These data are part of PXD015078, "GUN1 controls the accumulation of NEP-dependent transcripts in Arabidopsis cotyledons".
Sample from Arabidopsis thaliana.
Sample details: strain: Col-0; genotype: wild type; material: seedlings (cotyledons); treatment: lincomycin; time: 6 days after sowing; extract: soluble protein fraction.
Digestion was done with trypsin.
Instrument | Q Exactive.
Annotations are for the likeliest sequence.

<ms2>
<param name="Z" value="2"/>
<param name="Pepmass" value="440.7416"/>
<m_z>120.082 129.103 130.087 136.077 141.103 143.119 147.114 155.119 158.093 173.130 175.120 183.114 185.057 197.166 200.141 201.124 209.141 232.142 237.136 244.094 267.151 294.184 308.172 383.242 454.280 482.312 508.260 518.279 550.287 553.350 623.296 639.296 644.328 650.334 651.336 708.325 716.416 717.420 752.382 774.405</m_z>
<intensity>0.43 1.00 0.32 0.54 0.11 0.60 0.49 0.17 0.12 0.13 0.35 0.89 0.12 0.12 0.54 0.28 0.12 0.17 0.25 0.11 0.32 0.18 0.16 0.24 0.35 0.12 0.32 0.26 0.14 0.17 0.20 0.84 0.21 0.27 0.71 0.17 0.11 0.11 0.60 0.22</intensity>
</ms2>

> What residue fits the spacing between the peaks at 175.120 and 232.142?
The gap comes to 57.022. The residue that fits is glycine (G), residue mass 57.021.

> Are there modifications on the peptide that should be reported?
Modifications to report: none.

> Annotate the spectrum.
120.082 (immonium F), 158.093 (y1-NH3), 175.120 (y1), 232.142 (y2), 508.260 (y4), 639.296 (y5), 752.382 (y6)

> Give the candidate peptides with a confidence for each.
KLMFEGR
Match confidence: secure, 99%

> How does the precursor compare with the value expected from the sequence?
Against the calculated m/z of 440.7391, the error is +5.7 ppm.